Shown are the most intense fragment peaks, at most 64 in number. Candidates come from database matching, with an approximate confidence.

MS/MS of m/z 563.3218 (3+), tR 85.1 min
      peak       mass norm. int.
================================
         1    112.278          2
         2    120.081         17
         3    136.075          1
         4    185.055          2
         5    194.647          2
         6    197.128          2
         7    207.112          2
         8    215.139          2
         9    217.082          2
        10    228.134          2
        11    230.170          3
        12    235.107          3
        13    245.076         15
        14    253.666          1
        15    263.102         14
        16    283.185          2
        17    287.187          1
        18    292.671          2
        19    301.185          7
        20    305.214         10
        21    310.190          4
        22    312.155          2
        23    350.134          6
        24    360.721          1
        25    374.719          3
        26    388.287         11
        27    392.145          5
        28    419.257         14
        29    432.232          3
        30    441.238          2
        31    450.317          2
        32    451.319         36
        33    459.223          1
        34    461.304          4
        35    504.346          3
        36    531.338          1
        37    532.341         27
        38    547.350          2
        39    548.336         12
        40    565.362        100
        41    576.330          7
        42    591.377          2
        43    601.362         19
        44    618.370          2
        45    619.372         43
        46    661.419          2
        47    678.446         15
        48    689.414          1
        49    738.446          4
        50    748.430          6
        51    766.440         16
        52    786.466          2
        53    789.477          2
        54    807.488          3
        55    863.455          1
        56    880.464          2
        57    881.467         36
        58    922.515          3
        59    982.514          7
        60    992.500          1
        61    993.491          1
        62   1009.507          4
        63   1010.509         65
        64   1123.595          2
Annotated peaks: 451.319 is y1; 565.362 is y2; 283.185 is y2(2+); 678.446 is y3; 807.488 is y4; 922.515 is y5; 419.257 is b1; 532.341 is b2; 619.372 is b3; 766.440 is b4; 881.467 is b5; 1010.509 is b6; 1123.595 is b7; 547.350 is y2-H2O; 548.336 is y2-NH3; 661.419 is y3-NH3; 789.477 is y4-H2O; 601.362 is b3-H2O; 748.430 is b4-H2O; 863.455 is b5-H2O; 992.500 is b6-H2O; 993.491 is b6-NH3; 504.346 is a2; 591.377 is a3; 738.446 is a4; 982.514 is a6; 207.112 is int SF-CO; 217.082 is int DE-CO; 228.134 is int IN; 235.107 is int SF; 245.076 is int DE; 263.102 is int FD; 350.134 is int SFD; 392.145 is int FDE; 120.081 is imm(F); 305.214 is cleaved tag
Suggested sequence: [+304.2071]-NLSFDEINK[+304.2071] [very high, 99%]
Theoretical neutral mass: 1686.9438 Da; Precursor error: -0.1 ppm; Bonds covered: 8 of 8; Species: Homo sapiens; Neutral mass: 1686.944 Da; Termini: one end was not made by the enzyme; Order not shown by the fragments: none

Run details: The biological material was derived from Homo sapiens. Conditions of this sample: strain: GSC456; material: glioblastoma stem cells; health: glioblastoma; fraction: 04. Enzymatic digestion was performed using trypsin. The instrument was Orbitrap Fusion Lumos, and the fragmentation method was HCD.